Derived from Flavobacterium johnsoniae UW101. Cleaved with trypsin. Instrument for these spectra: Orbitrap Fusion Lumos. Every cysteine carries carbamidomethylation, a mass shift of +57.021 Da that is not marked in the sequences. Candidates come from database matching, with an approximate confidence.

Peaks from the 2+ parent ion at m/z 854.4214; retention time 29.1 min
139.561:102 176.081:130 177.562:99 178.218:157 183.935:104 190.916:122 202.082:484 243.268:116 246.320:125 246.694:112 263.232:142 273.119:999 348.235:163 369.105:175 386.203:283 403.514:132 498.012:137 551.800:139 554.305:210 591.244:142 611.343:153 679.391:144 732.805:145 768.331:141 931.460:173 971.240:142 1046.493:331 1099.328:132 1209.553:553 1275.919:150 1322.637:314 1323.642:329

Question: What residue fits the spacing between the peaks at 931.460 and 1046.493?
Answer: The residue matching the gap of 115.033 is aspartate (D), residue mass 115.027.

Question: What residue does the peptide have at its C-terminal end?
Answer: K, lysine.

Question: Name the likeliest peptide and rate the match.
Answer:
- SNAILYDYDVHGNVK, probability 99%

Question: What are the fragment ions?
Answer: y(5) at 554.305, y(8) at 931.460, y(9) at 1046.493, y(10) at 1209.553, y(11) at 1322.637, b(2) at 202.082, b(3) at 273.119, b(4) at 386.203, y(11) isotope at 1323.642

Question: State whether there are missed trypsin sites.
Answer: None.

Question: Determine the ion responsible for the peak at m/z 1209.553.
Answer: Peak m/z 1209.553 -> y(10): the last 10 residues (YDYDVHGNVK), charge 1+.

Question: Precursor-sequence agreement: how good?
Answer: Against the calculated m/z of 854.4205, the error is +1.1 ppm.